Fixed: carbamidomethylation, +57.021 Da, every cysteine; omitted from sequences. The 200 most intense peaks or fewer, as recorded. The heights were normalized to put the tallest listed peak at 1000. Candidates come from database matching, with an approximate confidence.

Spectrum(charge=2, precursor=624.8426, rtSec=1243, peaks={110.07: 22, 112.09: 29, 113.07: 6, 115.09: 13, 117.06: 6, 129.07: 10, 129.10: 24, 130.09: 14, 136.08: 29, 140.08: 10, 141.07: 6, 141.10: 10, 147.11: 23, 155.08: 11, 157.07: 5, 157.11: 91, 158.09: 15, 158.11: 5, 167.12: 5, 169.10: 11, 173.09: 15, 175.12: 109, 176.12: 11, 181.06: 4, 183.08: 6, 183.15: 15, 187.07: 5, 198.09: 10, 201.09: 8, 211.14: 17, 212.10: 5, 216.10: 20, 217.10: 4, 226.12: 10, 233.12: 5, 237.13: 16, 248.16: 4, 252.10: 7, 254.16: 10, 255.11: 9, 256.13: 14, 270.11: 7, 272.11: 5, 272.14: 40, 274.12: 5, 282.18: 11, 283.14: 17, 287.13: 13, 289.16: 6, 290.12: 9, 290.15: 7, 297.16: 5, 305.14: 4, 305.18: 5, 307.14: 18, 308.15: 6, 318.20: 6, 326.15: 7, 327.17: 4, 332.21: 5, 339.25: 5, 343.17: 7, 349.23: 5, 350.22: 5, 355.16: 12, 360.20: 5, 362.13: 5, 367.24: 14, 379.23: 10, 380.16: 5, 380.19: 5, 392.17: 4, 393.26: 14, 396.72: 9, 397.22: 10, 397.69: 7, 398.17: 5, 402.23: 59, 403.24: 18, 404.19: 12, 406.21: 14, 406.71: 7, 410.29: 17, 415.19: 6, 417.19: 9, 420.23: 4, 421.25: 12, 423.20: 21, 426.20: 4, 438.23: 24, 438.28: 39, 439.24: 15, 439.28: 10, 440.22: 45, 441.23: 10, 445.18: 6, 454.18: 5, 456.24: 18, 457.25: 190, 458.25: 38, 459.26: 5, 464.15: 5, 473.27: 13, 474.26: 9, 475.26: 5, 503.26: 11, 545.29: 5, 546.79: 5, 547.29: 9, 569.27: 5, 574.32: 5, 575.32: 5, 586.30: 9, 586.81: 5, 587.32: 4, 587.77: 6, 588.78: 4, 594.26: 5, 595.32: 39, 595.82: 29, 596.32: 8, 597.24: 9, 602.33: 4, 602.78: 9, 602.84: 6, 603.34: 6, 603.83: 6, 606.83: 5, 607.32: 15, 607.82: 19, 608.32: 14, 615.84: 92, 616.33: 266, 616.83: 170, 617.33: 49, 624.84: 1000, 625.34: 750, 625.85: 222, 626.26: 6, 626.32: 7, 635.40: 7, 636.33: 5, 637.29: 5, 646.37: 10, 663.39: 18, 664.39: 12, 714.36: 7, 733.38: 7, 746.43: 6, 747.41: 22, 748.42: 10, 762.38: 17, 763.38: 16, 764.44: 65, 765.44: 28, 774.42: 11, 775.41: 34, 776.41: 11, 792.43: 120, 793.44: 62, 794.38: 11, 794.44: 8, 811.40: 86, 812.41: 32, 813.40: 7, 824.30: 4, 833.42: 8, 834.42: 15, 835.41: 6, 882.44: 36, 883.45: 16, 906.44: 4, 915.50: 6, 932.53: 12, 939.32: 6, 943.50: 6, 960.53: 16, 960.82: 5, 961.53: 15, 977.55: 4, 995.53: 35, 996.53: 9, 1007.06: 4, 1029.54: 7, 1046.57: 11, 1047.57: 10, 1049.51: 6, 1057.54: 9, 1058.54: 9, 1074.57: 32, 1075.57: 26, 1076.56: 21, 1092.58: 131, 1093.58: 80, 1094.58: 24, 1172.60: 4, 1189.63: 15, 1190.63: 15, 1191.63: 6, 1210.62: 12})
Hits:
#1 RPLAPQEPANR (confidence 0.99)
Mods: none; Monoisotopic mass: 1247.6735 Da; Intensity explained: 80%; Measured neutral mass: 1247.671 Da
Fragment annotation: [(175.12, "y1"), (289.16, "y2"), (360.20, "y3"), (457.25, "y4"), (586.30, "y5"), (714.36, "y6"), (811.40, "y7"), (406.21, "y7^2"), (882.44, "y8"), (995.53, "y9"), (1092.58, "y10"), (546.79, "y10^2"), (254.16, "b2"), (367.24, "b3"), (438.28, "b4"), (663.39, "b6"), (792.43, "b7"), (396.72, "b7^2"), (960.53, "b9"), (1074.57, "b10"), (157.11, "y1-H2O"), (158.09, "y1-NH3"), (272.14, "y2-NH3"), (343.17, "y3-NH3"), (439.24, "y4-H2O"), (440.22, "y4-NH3"), (569.27, "y5-NH3"), (794.38, "y7-NH3"), (397.69, "y7-NH3^2"), (237.13, "b2-NH3"), (349.23, "b3-H2O"), (350.22, "b3-NH3"), (421.25, "b4-NH3"), (646.37, "b6-NH3"), (774.42, "b7-H2O"), (775.41, "b7-NH3"), (943.50, "b9-NH3"), (1057.54, "b10-NH3"), (339.25, "a3"), (410.29, "a4"), (635.40, "a6"), (764.44, "a7"), (932.53, "a9"), (1046.57, "a10"), (615.84, "prec-H2O^2"), (616.33, "prec-NH3^2"), (624.84, "prec^2"), (141.10, "internal AP-CO"), (169.10, "internal AP"), (183.15, "internal PL-CO"), (211.14, "internal PL"), (226.12, "internal PQ"), (282.18, "internal PLA"), (283.14, "internal PAN"), (297.16, "internal APQ"), (355.16, "internal PQE"), (379.23, "internal PLAP"), (426.20, "internal APQE"), (636.33, "internal PLAPQE"), (637.29, "internal PQEPAN"), (112.09, "immonium R-NH3"), (158.11, "y1-H2O M+1"), (176.12, "y1 M+1"), (406.71, "y7^2 M+1"), (439.28, "b4 M+1"), (441.23, "y4-NH3 M+1"), (458.25, "y4 M+1"), (459.26, "y4 M+2"), (616.83, "prec-NH3^2 M+1"), (617.33, "prec-NH3^2 M+2"), (625.34, "prec^2 M+1"), (625.85, "prec^2 M+2"), (664.39, "b6 M+1"), (765.44, "a7 M+1"), (776.41, "b7-NH3 M+1"), (793.44, "b7 M+1"), (794.44, "b7 M+2"), (812.41, "y7 M+1"), (883.45, "y8 M+1"), (961.53, "b9 M+1"), (996.53, "y9 M+1"), (1047.57, "a10 M+1"), (1058.54, "b10-NH3 M+1"), (1075.57, "b10 M+1"), (1093.58, "y10 M+1"), (1094.58, "y10 M+2")]

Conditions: Material from Homo sapiens was analysed. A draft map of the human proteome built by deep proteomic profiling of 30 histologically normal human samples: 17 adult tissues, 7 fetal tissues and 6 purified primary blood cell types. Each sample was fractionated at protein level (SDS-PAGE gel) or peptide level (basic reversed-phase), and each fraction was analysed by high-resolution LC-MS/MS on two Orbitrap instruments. The digestion used trypsin. Fragmentation | HCD.